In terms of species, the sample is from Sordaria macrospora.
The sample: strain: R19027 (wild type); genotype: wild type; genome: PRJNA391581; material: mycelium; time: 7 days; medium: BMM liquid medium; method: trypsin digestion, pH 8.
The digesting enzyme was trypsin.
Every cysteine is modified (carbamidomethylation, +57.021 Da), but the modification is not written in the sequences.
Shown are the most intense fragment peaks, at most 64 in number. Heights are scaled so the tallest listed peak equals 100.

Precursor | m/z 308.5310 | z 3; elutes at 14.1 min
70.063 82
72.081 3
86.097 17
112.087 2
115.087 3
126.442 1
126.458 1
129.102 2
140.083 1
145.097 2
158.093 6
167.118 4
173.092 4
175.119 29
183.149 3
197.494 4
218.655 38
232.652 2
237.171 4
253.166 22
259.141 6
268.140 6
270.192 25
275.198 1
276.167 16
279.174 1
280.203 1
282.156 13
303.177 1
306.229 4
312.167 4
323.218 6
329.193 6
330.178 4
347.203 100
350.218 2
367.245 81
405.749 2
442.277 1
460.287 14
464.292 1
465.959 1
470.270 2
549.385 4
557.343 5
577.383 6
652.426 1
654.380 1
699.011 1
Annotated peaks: 175.119 is y1 | 557.343 is y5 | 279.174 is y5^2 | 405.749 is y7^2 | 270.192 is b2 | 367.245 is b3 | 158.093 is y1-NH3 | 253.166 is b2-NH3 | 350.218 is b3-NH3 | 72.081 is imm V | 86.097 is imm L/I | 112.087 is imm R-NH3
Leading candidate: LRPSVVPR (confidence 0.98)
Chemical formula: C41H74N14O10; Monoisotopic mass: 922.5712 Da; Mass error: -0.1 ppm; Matched intensity: 36%; Bonds covered: 4 of 7; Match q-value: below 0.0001; Observed mass: 922.571 Da; Order not fixed by the main ion series: S4-P7